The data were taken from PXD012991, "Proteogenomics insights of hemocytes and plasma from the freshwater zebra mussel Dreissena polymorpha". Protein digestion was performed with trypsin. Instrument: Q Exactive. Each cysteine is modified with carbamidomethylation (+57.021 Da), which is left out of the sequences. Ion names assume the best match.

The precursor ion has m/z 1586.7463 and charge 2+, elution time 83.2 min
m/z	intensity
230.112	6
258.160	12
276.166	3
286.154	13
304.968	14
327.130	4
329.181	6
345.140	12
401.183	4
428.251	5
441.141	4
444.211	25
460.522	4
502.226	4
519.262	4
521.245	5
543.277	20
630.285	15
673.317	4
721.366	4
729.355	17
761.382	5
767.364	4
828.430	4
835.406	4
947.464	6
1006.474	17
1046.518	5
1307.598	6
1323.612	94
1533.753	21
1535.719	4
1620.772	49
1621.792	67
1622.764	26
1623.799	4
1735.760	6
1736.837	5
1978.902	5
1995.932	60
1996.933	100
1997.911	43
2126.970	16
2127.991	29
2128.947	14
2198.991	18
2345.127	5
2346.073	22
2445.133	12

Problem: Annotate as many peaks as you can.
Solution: 521.25 (y4) | 721.37 (y6 +TV) | 835.41 (y7 +N) | 1006.47 (y9 +GN) | 1323.61 (y12 +PGY) | 1533.75 (y14 +PI) | 767.36 (y14++) | 1620.77 (y15 +S) | 1995.93 (y18 +PYD) | 2126.97 (y19 +M) | 286.15 (b2 +WV) | 401.18 (b3 +D) | 502.23 (b4 +T) | 630.29 (b5 +Q) | 729.36 (b6 +V) | 828.43 (b7 +V) | 1046.52 (b9 +FA) | 1978.90 (y18-NH3) | 258.16 (a2) | 230.11 (internal TQ) | 327.13 (internal DTQ-H2O) | 329.18 (internal TQV) | 345.14 (internal DTQ) | 428.25 (internal TQVV) | 673.32 (internal PYDSPI) | 1996.93 (y18 13C) | 2127.99 (y19 13C)

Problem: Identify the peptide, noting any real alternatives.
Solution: WVDTQVVFAMPYDSPIPGYGNNTVNTMR
Estimated probability: 99%

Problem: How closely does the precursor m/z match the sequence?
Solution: With a calculated m/z of 1586.7470, the error comes to -0.4 ppm.

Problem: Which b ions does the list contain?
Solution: b2, b3, b4, b5, b6, b7 and b9.